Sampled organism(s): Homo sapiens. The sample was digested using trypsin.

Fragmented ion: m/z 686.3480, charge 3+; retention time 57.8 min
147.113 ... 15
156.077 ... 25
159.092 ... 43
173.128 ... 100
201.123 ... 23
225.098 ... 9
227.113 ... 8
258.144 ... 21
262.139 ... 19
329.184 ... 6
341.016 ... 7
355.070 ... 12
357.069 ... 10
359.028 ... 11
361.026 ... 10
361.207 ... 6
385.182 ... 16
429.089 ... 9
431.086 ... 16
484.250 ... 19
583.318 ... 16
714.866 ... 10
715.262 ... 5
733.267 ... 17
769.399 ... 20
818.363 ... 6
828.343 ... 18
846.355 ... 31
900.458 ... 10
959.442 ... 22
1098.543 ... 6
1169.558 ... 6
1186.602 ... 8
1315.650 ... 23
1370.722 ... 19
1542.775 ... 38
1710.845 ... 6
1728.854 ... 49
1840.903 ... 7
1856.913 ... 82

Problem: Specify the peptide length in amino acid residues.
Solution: 18 residues in total.

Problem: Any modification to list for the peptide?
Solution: No.

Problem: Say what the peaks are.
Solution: {"147.113": "y1 +K", "262.139": "y2 +D", "361.207": "y3 +V", "1186.602": "y10", "1315.650": "y11 +E", "714.866": "y12^2 +L", "1542.775": "y13 +N", "1728.854": "y14 +W", "900.458": "y15^2 +A", "1856.913": "y16 +G", "201.123": "b2 +SL", "258.144": "b3 +G", "329.184": "b4 +A", "1710.845": "y14-18", "173.128": "a2", "159.092": "immonium W"}

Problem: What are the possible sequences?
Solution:
#1 SLGAWNLENLRSPEEVDK | very strong